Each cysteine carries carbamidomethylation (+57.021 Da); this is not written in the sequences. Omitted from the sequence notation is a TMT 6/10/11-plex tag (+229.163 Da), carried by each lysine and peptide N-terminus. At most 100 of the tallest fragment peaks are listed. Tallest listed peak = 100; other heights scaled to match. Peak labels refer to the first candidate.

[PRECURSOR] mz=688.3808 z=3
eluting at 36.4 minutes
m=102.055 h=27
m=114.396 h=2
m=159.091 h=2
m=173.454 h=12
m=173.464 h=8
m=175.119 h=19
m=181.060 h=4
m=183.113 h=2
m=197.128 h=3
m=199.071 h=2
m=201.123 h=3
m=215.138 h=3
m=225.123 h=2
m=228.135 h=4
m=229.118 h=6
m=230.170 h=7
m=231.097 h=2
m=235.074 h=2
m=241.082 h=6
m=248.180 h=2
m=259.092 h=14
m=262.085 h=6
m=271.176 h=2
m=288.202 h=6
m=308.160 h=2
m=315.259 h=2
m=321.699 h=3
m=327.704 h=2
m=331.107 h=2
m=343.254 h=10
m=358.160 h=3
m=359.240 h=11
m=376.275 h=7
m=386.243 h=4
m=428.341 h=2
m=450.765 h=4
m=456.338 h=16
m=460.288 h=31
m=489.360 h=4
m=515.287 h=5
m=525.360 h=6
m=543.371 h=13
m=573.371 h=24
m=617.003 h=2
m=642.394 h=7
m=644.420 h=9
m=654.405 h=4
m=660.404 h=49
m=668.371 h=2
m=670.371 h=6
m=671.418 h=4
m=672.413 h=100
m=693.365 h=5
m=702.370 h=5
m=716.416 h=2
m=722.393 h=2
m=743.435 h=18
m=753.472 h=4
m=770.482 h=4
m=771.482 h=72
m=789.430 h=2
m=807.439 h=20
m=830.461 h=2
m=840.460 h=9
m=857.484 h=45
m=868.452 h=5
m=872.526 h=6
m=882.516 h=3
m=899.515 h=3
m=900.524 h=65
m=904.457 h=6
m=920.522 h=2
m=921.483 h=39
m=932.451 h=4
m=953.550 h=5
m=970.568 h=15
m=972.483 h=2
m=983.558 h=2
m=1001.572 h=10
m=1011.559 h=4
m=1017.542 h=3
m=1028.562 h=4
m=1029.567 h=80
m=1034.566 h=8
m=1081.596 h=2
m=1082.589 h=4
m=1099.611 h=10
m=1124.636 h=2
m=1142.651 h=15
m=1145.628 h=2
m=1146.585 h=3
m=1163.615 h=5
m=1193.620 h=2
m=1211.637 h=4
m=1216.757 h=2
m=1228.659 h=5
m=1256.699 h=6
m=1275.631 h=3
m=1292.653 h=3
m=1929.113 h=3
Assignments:
m/z 102.055: imm E
m/z 175.119: y1
m/z 183.113: LS-H2O internal
m/z 197.128: LT-H2O internal
m/z 201.123: LS internal
m/z 215.138: LT internal
m/z 228.135: LN internal
m/z 229.118: EV internal
m/z 230.170: intact tag
m/z 231.097: EE-CO internal
m/z 235.074: M(+15.99)S internal
m/z 241.082: EE-H2O internal
m/z 259.092: EE internal
m/z 262.085: NM(+15.99) internal
m/z 271.176: y2-NH3
m/z 288.202: y2
m/z 315.259: a1
m/z 321.699: y6-H2O²⁺
m/z 343.254: b1
m/z 358.160: EVE internal
m/z 359.240: y3
m/z 428.341: a2
m/z 456.338: b2
m/z 460.288: y4
m/z 525.360: b3-H2O
m/z 543.371: b3
m/z 573.371: y5
m/z 642.394: y6-H2O
m/z 644.420: a4
m/z 654.405: b4-H2O
m/z 660.404: y6
m/z 672.413: b4
m/z 753.472: b5-H2O
m/z 771.482: b5
m/z 789.430: y7-H2O
m/z 807.439: y7
m/z 857.484: y8-CH4SO
m/z 872.526: a6
m/z 882.516: b6-H2O
m/z 900.524: b6
m/z 904.457: y8-NH3
m/z 921.483: y8
m/z 970.568: y9-CH4SO
m/z 1001.572: a7
m/z 1011.559: b7-H2O
m/z 1017.542: y9-NH3
m/z 1029.567: b7
m/z 1034.566: y9
m/z 1099.611: y10-CH4SO
m/z 1124.636: b8-H2O
m/z 1142.651: b8
m/z 1146.585: y10-NH3
m/z 1163.615: y10
m/z 1228.659: y11-CH4SO
m/z 1256.699: b9
m/z 1275.631: y11-NH3
m/z 1292.653: y11
ID: LLSEVEELNM(+15.99)SLTALR (0.99)
Formula: C86[13C]4H156N21[15N]O30S | Precursor mass error: +1.1 ppm | Explained intensity: 83% | Taxon: Homo sapiens

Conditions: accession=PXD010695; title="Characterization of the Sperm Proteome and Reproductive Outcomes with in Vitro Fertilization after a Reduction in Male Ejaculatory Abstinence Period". The sample was sourced from Homo sapiens. Experimental condition: material: sperm from semen; clinical group: normal. Protease: trypsin. For these measurements the instrument was Orbitrap Fusion and fragmentation was done by HCD.